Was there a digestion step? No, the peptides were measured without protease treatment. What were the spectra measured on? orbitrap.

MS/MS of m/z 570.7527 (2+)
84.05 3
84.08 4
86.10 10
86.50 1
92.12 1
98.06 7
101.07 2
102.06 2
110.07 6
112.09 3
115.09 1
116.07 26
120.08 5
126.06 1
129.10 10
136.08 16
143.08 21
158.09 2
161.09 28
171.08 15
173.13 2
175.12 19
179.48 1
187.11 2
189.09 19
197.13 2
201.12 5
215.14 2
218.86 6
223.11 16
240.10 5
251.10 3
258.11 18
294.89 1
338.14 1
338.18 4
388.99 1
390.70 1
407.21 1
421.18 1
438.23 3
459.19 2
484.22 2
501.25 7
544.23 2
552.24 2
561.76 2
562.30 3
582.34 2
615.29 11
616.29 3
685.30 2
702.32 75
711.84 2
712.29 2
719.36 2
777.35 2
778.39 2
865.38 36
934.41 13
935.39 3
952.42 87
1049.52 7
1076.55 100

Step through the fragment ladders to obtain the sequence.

The uncharged mass of the precursor at m/z 570.7527 (2+) is 1139.491 Da.

The y ions, taken from the C-terminus, build up from water plus a proton (19.018):
y1 175.12: +156.10 = R
y2 338.18: +163.06 = Y
y3 501.25: +163.07 = Y
y4 615.29: +114.04 = N
y5 702.32: +87.03 = S
y6 865.38: +163.06 = Y
y7 952.42: +87.04 = S
Step from the last y ion to MH+: 188.08 = a gap that may be G + M, or S + T (this step gives no order)

Reading, N- to C-terminus: <188.08>SYSNYYR (unresolved stretches are given as masses).

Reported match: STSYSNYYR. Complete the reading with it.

188.08 Da is ST, whose residues add up to 188.080.
Whole peptide: calculated 1139.488 Da, measured 1139.491.

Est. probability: 0.99
Assigned peaks: 112.09 is imm R-NH3, 136.08 is imm Y, 158.09 is y1-NH3, 161.09 is a2, 171.08 is b2-H2O, 175.12 is y1, 189.09 is b2, 223.11 is internal SY-CO, 251.10 is internal SY, 258.11 is b3-H2O, 338.18 is y2, 484.22 is y3-NH3, 501.25 is y3, 615.29 is y4, 685.30 is y5-NH3, 702.32 is y5, 865.38 is y6, 934.41 is y7-H2O, 935.39 is y7-NH3, 952.42 is y7